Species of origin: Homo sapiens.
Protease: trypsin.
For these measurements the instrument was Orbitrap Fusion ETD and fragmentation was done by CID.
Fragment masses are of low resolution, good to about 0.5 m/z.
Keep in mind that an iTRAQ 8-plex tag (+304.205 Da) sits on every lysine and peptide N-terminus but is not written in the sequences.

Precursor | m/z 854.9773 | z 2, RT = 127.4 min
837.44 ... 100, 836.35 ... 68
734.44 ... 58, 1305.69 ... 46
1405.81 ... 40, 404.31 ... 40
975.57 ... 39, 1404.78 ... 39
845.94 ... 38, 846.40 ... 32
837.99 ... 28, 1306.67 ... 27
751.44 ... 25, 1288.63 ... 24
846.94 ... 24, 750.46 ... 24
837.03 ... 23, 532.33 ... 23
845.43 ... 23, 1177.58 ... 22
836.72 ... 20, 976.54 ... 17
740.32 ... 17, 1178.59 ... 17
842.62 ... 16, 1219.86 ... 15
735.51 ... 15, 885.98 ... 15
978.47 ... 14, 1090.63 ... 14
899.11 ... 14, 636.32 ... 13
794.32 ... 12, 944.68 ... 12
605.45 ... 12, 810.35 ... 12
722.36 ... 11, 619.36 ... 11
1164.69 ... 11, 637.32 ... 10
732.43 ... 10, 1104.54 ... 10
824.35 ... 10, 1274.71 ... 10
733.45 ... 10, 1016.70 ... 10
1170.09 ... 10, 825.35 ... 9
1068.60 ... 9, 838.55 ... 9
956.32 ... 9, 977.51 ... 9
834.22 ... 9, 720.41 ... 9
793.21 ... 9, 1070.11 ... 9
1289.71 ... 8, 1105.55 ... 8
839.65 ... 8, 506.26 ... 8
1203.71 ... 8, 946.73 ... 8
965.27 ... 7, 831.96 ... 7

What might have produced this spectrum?
VQSLQDEVAFLR
Conf.: secure, 99%

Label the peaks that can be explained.
m/z 506.26: y4
m/z 605.45: y5
m/z 734.44: y6
m/z 977.51: y8
m/z 1090.63: y9
m/z 1177.58: y10
m/z 1305.69: y11
m/z 404.31: b1
m/z 532.33: b2
m/z 619.36: b3
m/z 732.43: b4
m/z 975.57: b6
m/z 1104.54: b7
m/z 1203.71: b8
m/z 1274.71: b9
m/z 1288.63: y11-NH3
m/z 1404.78: b10-NH3
m/z 845.94: parent-H2O^2
m/z 735.51: y6 isotope
m/z 976.54: b6 isotope
m/z 1105.55: b7 isotope
m/z 1178.59: y10 isotope
m/z 1289.71: y11-NH3 isotope
m/z 1306.67: y11 isotope
m/z 1405.81: b10-NH3 isotope

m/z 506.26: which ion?
The ion at m/z 506.26 is y4, corresponding to the last 4 residues (AFLR), charge 1+.

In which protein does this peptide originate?
Neurofilament medium polypeptide (NEFM, P07197), residues 224 to 235.

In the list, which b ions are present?
b1, b2, b3, b4, b6, b7, b8 and b9.